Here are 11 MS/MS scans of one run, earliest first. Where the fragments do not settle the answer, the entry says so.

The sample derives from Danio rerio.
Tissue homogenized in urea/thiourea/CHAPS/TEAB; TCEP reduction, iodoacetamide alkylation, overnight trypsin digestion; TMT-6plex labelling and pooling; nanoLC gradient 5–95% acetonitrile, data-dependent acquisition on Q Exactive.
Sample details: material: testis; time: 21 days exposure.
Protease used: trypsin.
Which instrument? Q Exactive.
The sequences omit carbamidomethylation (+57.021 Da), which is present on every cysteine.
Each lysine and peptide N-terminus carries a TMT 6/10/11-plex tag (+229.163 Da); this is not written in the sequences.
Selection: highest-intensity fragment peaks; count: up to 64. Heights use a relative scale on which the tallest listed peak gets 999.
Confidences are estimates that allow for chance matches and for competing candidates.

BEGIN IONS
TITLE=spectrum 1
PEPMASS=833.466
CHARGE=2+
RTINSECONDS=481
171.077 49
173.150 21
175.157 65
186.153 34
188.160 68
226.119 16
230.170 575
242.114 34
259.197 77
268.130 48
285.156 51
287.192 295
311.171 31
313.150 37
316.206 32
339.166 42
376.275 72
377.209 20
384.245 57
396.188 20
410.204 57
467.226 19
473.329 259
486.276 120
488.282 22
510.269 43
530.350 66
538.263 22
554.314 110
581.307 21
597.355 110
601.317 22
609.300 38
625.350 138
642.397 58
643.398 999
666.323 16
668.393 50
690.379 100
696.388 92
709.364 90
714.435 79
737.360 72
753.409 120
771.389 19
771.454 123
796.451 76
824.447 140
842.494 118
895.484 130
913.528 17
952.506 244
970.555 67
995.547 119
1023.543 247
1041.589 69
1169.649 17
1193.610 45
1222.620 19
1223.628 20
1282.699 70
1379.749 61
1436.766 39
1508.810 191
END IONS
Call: GPPGSSGAAGPPGAK
Conf.: tentative
Explained peaks: cleaved tag at 230.17, a1 at 259.20, b1 at 287.19, y1 at 376.28, b2 at 384.25, a5 at 597.36, b5 at 625.35, y14(2+) at 690.38, y10 at 1041.59, y13 at 1282.70, y14 at 1379.75

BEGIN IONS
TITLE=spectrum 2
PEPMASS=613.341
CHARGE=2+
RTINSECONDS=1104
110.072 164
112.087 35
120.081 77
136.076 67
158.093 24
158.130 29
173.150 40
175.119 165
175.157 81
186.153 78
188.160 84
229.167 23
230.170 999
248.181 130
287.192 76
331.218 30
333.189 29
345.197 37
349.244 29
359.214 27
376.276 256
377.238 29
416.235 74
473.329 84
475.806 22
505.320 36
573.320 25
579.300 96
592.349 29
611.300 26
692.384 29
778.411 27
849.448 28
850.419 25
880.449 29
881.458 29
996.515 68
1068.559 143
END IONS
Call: FAGESEK
Conf.: fairly confident
Matched intensity: 47%
Backbone bonds with an ion: 5 of 6
Explained peaks: immonium F at 120.08, cleaved tag at 230.17, a1 at 349.24, y1 at 376.28, b1 at 377.24, y2 at 505.32, y3 at 592.35, y5 at 778.41, y6 at 849.45, b6 at 850.42

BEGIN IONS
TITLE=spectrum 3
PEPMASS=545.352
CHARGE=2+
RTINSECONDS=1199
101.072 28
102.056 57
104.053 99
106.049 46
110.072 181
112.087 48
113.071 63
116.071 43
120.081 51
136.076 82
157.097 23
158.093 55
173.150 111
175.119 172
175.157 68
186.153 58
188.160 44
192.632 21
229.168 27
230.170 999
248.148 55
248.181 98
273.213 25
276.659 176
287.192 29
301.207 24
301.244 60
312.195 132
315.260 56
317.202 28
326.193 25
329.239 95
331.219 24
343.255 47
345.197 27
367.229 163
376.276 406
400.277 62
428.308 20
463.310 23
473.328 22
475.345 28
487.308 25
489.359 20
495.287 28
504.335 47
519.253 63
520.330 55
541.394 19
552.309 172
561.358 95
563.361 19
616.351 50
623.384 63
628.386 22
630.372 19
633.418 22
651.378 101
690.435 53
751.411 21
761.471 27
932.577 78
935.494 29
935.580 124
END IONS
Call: VAGLGSK
Conf.: fairly confident
Matched intensity: 36%
Backbone bonds with an ion: 6 of 6
Explained peaks: cleaved tag at 230.17, a1 at 301.24, b1 at 329.24, y1 at 376.28, b2 at 400.28, y2 at 463.31, y3 at 520.33, y4 at 633.42, y5 at 690.44, y6 at 761.47

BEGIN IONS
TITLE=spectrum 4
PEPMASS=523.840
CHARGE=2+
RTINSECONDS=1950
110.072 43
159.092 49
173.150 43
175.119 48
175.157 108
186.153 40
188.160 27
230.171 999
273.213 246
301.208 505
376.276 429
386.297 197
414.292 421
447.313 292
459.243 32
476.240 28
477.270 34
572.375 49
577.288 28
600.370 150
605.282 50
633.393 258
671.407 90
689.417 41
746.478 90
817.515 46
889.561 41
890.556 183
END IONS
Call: no reliable match

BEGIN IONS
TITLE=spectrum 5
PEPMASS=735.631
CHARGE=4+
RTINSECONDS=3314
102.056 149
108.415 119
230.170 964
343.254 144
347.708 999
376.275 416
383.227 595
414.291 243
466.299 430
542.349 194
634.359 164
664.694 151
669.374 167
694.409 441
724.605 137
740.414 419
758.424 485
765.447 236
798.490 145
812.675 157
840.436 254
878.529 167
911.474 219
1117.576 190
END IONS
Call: unknown
Several fragments fit a peptide of similar m/z: VHLDAITSDDAGNIYAFR, 3+, precursor 736.38. Ions: b2 at 466.30, y5 at 669.37, b4 at 694.41, b5 at 765.45, y7 at 840.44, b6 at 878.53, y8 at 911.47

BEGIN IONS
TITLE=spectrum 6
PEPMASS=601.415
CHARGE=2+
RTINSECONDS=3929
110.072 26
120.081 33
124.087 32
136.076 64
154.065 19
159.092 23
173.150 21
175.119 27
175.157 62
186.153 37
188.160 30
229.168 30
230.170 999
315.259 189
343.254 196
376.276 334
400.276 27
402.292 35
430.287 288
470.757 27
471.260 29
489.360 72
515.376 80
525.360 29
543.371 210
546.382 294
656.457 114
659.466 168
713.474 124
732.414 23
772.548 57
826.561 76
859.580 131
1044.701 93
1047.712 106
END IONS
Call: ISIIGLK
Conf.: fairly confident
Matched intensity: 83%
Backbone bonds with an ion: 6 of 6
Explained peaks: cleaved tag at 230.17, a1 at 315.26, b1 at 343.25, y1 at 376.28, a2 at 402.29, b2 at 430.29, y2 at 489.36, a3 at 515.38, b3-H2O at 525.36, b3 at 543.37, y3 at 546.38, b4 at 656.46, y4 at 659.47, b5 at 713.47, y5 at 772.55, b6 at 826.56, y6 at 859.58

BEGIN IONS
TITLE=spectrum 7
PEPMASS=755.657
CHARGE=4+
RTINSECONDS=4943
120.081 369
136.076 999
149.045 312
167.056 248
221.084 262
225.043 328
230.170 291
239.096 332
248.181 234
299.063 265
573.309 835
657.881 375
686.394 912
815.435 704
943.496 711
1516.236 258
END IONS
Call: no reliable match

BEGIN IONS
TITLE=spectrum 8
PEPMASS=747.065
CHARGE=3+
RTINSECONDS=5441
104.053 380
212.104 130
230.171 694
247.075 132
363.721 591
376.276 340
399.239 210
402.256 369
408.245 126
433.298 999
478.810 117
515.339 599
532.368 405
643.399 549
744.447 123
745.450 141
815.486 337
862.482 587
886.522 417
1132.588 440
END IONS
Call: unassigned
Several fragments fit a peptide of similar m/z: TAIQTAAMDMLGGSEVGK, 3+, precursor 746.73. Ions: y1 at 376.28, b2 at 402.26, y2 at 433.30, b3 at 515.34, y3 at 532.37, b4 at 643.40, b5 at 744.45, b6 at 815.49, y7 at 862.48, b7 at 886.52, b9 at 1132.59

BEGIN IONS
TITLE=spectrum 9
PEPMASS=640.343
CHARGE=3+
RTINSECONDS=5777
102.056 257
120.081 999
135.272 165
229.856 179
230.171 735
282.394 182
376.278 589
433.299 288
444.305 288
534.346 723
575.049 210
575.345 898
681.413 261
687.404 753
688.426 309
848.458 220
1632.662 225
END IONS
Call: TIMLTCAYLSCK
Conf.: leaning
Explained peaks: cleaved tag at 230.17, y1 at 376.28, b2 at 444.31, b3 at 575.35, b4 at 688.43

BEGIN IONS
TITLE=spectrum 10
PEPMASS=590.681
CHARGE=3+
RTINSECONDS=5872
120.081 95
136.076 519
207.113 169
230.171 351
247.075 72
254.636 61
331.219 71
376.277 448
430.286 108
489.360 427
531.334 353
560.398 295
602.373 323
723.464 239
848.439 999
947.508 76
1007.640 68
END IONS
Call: not identified
Several fragments fit a peptide of similar m/z: TVTAMDVVYALK, 3+, precursor 590.35. Ions: y1 at 376.28, b2 at 430.29, y2 at 489.36, b3 at 531.33, y3 at 560.40, b4 at 602.37, y4 at 723.46, b6 at 848.44, b7 at 947.51

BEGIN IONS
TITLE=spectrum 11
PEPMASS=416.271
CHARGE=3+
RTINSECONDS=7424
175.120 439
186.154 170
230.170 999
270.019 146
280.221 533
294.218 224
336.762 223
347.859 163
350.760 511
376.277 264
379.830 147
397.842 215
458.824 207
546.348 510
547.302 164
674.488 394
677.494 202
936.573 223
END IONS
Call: KLAMLGR
Conf.: tentative
Explained peaks: y1 at 175.12, cleaved tag at 230.17, b1(2+) at 294.22, b2(2+) at 350.76, y5 at 547.30